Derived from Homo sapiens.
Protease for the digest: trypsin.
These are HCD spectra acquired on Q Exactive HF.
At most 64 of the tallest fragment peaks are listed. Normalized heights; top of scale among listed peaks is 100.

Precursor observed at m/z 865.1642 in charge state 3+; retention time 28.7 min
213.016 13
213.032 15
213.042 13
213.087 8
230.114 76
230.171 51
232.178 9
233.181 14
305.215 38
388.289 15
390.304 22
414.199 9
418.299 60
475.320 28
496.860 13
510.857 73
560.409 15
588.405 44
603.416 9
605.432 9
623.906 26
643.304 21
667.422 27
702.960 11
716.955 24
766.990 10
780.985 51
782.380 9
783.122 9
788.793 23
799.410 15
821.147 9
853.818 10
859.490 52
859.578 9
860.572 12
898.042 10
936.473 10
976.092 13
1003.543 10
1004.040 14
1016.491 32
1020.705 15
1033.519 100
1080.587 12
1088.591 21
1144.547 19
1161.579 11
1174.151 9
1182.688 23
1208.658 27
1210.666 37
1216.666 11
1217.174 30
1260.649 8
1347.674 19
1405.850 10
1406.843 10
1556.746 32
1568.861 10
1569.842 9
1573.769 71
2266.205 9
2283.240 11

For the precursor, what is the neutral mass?
The expression (m/z − 1.00728) × 3 evaluates to 2592.471 Da.

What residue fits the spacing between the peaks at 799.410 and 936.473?
The match is histidine (H): gap 137.063, residue mass 137.059.

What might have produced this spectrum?
* (tmtpro)-LGIK(tmtpro)PESVQPHRPTTNPN, 99%

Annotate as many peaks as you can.
213.087 y2-NH3
230.114 y2
305.215 whole tag
390.304 a1
414.199 int. PTTN
418.299 b1
475.320 b2
510.857 b4²⁺
560.409 a3
588.405 b3
603.416 int. GIK(tmtpro)
623.906 b6²⁺
643.304 y6
667.422 b7²⁺
716.955 b8²⁺
780.985 b9²⁺
782.380 y7-NH3
799.410 y7
859.490 precursor-NH3³⁺
898.042 b11²⁺
936.473 y8
976.092 b12²⁺
1003.543 y15²⁺
1004.040 y15²⁺ 13C
1016.491 y9-NH3
1020.705 b4
1033.519 y9
1088.591 y17²⁺
1144.547 y10-NH3
1161.579 y10
1182.688 b16²⁺
1260.649 y11
1347.674 y12
1556.746 y14-NH3
1573.769 y14

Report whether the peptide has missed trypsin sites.
No site was missed.

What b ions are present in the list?
b1, b2, b3, b4, b6, b7, b8, b9, b11, b12 and b16.

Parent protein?
Cysteine and glycine-rich protein 2 (CSRP2, Q16527), residues 88 to 105.